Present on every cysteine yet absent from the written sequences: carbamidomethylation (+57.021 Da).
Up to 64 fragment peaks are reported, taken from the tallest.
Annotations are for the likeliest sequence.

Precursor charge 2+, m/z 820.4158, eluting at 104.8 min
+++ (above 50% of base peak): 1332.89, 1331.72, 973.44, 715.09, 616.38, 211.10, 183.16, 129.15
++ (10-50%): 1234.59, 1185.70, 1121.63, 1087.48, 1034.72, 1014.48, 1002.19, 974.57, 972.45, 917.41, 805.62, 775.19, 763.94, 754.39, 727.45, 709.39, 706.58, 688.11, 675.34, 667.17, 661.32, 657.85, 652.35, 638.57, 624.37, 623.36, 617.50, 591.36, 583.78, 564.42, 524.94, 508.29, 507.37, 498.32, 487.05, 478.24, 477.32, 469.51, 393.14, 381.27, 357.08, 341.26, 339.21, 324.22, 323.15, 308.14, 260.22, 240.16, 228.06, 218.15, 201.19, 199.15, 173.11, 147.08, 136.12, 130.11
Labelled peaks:
mz,ion
147.08,y1
218.15,y2
381.27,y3
623.36,y5
667.17,y11++
763.94,y13++
211.10,b2
308.14,b3
508.29,b5
129.15,y1-H2O
201.19,y2-NH3
1014.48,y8-NH3
507.37,y8-H2O++
1121.63,y10-H3PO4
1234.59,y11-H3PO4
1331.72,y12-H3PO4
591.36,b6-H2O
183.16,a2
393.14,a4
709.39,a7
715.09,y13-H3PO4++ or y12++
136.12,imm(Y)
1332.89,y12-H3PO4 13C
Candidate sequences:
* LPPLSTQIS[+79.9663]NQYAK: good
Modifications: phosphorylation on S9
Elemental formula: C70H115N18O25P
Matched intensity: 44%
Bond coverage: 8 of 13
From protein: Uncharacterized protein YOL036W (YOL036W, Q08206)
Taxon: Saccharomyces cerevisiae
Measured neutral mass: 1638.817 Da

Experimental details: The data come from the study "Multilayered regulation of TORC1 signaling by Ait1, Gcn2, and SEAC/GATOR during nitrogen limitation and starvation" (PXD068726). Origin (species): Saccharomyces cerevisiae. The peptides come from proteins digested with trypsin. The data come from Orbitrap Fusion Lumos. Fragment tolerance: 0.5 m/z.